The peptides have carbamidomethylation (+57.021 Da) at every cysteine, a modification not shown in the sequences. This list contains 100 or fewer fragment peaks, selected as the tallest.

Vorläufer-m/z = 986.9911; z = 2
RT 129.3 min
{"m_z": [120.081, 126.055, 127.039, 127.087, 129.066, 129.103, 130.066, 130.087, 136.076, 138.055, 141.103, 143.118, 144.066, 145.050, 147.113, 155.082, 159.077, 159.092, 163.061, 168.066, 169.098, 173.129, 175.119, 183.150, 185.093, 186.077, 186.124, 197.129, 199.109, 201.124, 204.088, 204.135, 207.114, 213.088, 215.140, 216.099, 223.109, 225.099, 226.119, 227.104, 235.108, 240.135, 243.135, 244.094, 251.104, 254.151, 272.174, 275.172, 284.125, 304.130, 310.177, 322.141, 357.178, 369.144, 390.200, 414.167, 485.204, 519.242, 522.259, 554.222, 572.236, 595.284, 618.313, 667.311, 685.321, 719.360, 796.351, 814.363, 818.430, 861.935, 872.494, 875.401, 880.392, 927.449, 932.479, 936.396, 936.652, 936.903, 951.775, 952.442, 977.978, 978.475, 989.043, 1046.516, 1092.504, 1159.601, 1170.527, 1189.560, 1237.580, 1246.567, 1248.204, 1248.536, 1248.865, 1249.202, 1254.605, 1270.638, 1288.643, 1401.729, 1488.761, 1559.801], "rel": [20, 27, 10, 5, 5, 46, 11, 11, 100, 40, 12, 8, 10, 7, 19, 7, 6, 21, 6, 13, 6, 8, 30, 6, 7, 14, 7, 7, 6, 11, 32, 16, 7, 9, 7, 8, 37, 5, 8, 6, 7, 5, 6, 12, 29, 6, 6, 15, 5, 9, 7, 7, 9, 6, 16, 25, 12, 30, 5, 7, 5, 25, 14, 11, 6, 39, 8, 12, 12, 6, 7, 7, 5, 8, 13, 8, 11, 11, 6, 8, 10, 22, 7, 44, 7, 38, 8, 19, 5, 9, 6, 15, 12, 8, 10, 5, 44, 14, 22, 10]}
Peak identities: 129.066 [int. AG], 129.103 [y1-H2O], 130.087 [y1-NH3], 136.076 [imm. Y], 147.113 [y1], 159.077 [int. AS], 173.129 [int. SL-CO], 186.124 [y2-H2O], 201.124 [int. SL], 204.135 [y2], 207.114 [int. YA-CO], 215.140 [int. LE-CO], 223.109 [a2], 235.108 [int. YA], 243.135 [int. LE], 244.094 [int. DAG], 251.104 [b2], 275.172 [y3], 304.130 [int. YAS-H2O], 322.141 [int. YAS], 357.178 [int. EIN], 390.200 [y4], 414.167 [b3], 485.204 [b4], 519.242 [y5], 554.222 [b5-H2O], 572.236 [b5], 618.313 [y6], 667.311 [b6-H2O], 685.321 [b6], 719.360 [y7], 796.351 [b7-H2O], 814.363 [b7], 818.430 [y8], 861.935 [y16++], 927.449 [b8], 932.479 [y9], 977.978 [precursor-H2O++], 978.475 [precursor-NH3++], 1046.516 [y10], 1159.601 [y11], 1237.580 [b11-NH3], 1254.605 [b11], 1270.638 [y12-H2O], 1288.643 [y12], 1401.729 [y13], 1488.761 [y14], 1559.801 [y15]
Call: SYYASLEINNVTVEDAGK (0.99)
Mods: none; Calculated monoisotopic mass: 1971.9426 Da; Share of listed intensity explained: 60%; Bond coverage: 16 of 17; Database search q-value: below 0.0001; Observed mass: 1971.968 Da; Residues the ladder does not order: S1-Y2

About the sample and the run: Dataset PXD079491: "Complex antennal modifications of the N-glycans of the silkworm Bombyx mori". The sample derives from Bombyx mori. Digestion was done with trypsin. Instrument and fragmentation method: Q Exactive HF, HCD.